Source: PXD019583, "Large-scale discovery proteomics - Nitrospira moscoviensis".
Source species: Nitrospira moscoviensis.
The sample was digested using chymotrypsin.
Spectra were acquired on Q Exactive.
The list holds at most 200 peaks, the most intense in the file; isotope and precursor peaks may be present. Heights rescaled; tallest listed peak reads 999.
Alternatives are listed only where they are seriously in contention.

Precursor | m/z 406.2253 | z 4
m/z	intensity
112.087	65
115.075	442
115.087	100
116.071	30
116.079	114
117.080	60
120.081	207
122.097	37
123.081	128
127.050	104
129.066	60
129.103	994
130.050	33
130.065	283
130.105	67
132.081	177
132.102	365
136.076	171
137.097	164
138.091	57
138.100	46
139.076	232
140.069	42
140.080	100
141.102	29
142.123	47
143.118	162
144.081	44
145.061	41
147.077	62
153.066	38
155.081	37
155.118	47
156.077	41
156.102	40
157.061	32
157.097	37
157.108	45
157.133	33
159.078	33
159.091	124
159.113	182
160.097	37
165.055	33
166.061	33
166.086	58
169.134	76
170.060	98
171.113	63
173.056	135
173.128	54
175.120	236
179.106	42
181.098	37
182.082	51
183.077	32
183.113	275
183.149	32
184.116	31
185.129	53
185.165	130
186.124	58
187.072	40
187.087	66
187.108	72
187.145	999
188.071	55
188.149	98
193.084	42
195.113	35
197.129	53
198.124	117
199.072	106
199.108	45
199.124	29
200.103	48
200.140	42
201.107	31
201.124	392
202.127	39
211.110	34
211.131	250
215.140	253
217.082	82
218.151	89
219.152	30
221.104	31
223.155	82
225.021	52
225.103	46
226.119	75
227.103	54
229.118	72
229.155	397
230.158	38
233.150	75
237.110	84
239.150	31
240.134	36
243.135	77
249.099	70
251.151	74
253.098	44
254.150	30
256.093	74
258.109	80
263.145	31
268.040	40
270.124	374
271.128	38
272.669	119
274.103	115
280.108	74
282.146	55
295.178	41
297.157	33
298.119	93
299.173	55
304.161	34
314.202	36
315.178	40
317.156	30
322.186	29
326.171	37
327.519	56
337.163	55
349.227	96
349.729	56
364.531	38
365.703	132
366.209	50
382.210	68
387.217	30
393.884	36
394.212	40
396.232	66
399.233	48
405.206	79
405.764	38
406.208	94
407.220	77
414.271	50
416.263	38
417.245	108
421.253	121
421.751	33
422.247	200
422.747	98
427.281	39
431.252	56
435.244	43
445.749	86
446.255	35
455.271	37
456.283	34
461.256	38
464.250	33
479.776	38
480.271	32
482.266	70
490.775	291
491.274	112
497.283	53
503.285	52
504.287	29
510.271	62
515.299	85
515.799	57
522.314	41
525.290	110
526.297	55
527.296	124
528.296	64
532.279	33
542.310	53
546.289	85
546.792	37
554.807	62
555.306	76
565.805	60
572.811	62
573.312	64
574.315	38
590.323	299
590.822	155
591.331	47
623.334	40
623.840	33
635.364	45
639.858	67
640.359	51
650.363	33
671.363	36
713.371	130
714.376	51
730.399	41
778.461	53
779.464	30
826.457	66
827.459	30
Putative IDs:
  TLEVAQHLGENRVR - very high
Modified residues: none; Elemental formula: C68H116N24O22; Theoretical neutral mass: 1620.8696 Da; Share of listed intensity explained: 24%; Cleavages seen: 9 of 13; Protein match: ATP synthase subunit beta (atpD, A0A0K2G7Z8); Position in protein: 48-61; Neutral mass: 1620.872 Da; Termini: one end was not made by the enzyme; Residues whose order the peaks leave open: T1-L2, G9-E10, N11-V13
Peak labels: y1 at 175.120, y4++ at 272.669, y6 at 730.399, y6++ at 365.703, y7++ at 422.247, y8++ at 490.775, y8+++ at 327.519, y9++ at 554.807, y10++ at 590.323, y10+++ at 393.884, y11++ at 639.858, b2 at 215.140, y1-H2O at 157.108, y6-NH3 at 713.371, y7-NH3 at 826.457, y8-NH3++ at 482.266, y9-NH3++ at 546.289, b2-H2O at 197.129, b3-H2O at 326.171, a2 at 187.145, internal-VAQ at 299.173, internal-AQH at 337.163, immonium R-NH3 at 112.087, a2 isotope at 188.149, y6++ isotope at 366.209, y7++ isotope at 422.747, y8++ isotope at 491.274, y9-NH3++ isotope at 546.792, y9++ isotope at 555.306, y10++ isotope at 590.822, y11++ isotope at 640.359, y6-NH3 isotope at 714.376, y7-NH3 isotope at 827.459